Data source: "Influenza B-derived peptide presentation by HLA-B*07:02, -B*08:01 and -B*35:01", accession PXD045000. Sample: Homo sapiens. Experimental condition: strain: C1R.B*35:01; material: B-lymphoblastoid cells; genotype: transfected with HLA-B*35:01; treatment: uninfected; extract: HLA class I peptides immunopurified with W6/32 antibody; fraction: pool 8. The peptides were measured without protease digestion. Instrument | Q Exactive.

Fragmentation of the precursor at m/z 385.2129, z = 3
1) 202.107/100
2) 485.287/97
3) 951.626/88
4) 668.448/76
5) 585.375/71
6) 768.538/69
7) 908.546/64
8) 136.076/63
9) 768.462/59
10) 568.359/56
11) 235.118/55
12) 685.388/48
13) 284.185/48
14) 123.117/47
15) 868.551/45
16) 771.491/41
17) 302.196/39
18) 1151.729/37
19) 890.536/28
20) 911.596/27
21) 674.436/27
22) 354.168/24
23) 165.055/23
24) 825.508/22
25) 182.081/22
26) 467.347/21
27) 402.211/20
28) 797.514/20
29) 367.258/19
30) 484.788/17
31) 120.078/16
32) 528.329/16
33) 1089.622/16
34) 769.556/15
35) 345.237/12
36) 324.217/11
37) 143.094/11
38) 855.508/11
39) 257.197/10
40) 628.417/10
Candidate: HPHKIIVM(+15.99)Y
How sure: fairly confident
Monoisotopic mass: 1152.6114 Da; Precursor error: +4.7 ppm; Intensity explained: 19%; Measured neutral mass: 1152.617 Da
Labelled peaks: 136.076 is imm(Y) | 182.081 is y1+ | 235.118 is b2+ | 354.168 is b3-H2O+ | 797.514 is a7+ | 825.508 is b7+ | 855.508 is y7-CH4SO+ | 908.546 is b8-CH4SO+